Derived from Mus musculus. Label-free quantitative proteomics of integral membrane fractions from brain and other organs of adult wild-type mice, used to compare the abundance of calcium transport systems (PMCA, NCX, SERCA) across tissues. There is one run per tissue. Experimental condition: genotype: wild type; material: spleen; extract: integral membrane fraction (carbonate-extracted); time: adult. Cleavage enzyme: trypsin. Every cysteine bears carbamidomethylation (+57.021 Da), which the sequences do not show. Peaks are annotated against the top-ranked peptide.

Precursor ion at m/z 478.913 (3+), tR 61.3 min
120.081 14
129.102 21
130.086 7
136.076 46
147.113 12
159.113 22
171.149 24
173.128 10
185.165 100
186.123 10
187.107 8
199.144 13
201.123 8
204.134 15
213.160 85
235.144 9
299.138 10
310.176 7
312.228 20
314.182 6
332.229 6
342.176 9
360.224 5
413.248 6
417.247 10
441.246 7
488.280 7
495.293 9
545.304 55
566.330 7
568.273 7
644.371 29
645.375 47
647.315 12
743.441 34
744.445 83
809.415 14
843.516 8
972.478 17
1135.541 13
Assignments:
ion	m/z
y(1)-H2O	129.102
y(1)-NH3	130.086
imm(Y)	136.076
y(1)	147.113
a(2)	173.128
b(2)	201.123
y(3)	332.229
y(4)	495.293
y(5)	566.330
y(9)(2+)	568.273
y(7)	809.415
y(8)	972.478
y(9)	1135.541
Candidate: ISVYYNEAYGKK [0.90]; or ISVYYNEAYKGK [0.05]
Two adjacent residues could be the other way round.
Modified residues: none | Formula: C67H99N15O20 | Calculated mass: 1433.7191 Da | Backbone bonds with an ion: 8 of 11 | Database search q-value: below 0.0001 | Protein match: Tubulin beta-1 chain (Tubb1, A2AQ07) | Protein positions: 47-58 | Protein's organism: Mus musculus | Order taken from the database: I1-S2, N6-E7, G10-K11
Probably mixed in: LVVVGAGGVGK (2+), giving y(2) 204.134, b(2) 213.160, b(3) 312.228, y(4) 360.224, y(5) 417.247, y(6) 488.280, y(7) 545.304, y(8) 644.371, y(9) 743.441